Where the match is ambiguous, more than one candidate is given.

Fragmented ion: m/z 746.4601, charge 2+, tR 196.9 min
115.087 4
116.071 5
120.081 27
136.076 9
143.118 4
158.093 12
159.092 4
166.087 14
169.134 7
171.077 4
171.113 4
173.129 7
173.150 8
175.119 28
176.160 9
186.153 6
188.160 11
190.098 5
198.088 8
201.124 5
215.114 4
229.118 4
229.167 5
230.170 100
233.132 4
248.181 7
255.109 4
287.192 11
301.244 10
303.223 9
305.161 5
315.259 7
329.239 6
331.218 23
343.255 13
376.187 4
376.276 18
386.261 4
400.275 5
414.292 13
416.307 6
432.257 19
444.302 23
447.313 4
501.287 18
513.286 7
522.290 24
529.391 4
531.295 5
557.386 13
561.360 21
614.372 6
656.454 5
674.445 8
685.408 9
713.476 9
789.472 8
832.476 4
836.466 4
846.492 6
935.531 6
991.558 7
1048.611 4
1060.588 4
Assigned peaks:
mz,ion
175.119,y1+ +R
836.466,y8+
935.531,y9+ +V
1048.611,y10+ +I
331.218,b1+ +(+229.16)-T
444.302,b2+ +L
557.386,b3+ +I
656.454,b4+ +V
713.476,b5+ +G
158.093,y1-NH3+
305.161,y2-NH3+
303.223,a1+
416.307,a2+
529.391,a3+
120.081,Imm-F
230.170,whole tag
Proposed sequence: (+229.16)-TLIVGIGSTVFR
Posterior probability: 65%
Runners-up: (+229.16)-TLLVGLGSTVFR - 30%
Precursor neutral mass: 1490.906 Da

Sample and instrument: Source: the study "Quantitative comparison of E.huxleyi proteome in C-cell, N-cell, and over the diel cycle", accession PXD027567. Organism: Emiliania huxleyi. The peptides result from digestion with trypsin. Fragmentation was carried out by HCD, with Q Exactive HF as the instrument.